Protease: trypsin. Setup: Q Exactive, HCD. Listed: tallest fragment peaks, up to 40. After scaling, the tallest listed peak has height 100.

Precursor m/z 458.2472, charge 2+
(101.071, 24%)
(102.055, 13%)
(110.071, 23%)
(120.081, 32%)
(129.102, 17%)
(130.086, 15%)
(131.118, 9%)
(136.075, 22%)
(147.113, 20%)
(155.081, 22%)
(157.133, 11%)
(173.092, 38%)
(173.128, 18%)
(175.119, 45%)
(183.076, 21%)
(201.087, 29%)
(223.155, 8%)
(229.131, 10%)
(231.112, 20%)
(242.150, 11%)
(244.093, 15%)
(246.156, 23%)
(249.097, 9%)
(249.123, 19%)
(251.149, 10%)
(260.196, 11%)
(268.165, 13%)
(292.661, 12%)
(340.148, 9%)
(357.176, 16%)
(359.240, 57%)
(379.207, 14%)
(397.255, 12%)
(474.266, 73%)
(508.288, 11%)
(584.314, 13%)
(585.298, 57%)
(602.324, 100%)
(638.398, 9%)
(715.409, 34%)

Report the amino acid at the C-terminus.
R (arginine).

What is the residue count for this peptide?
It has 8 residues.

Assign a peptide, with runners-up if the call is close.
EAIQDLAR (0.99)

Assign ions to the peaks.
101.071 [imm(Q)] | 102.055 [a1] | 173.092 [a2] | 175.119 [y1] | 183.076 [b2-H2O] | 201.087 [b2] | 229.131 [y2-NH3] | 242.150 [internal IQ] | 244.093 [internal QD] | 246.156 [y2] | 292.661 [y5-H2O++] | 357.176 [internal IQD] | 359.240 [y3] | 474.266 [y4] | 584.314 [y5-H2O] | 585.298 [y5-NH3] | 602.324 [y5] | 715.409 [y6]

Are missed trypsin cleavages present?
None.

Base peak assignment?
The signal at m/z 602.324 corresponds to y5, namely the last 5 residues (QDLAR), charge 1+.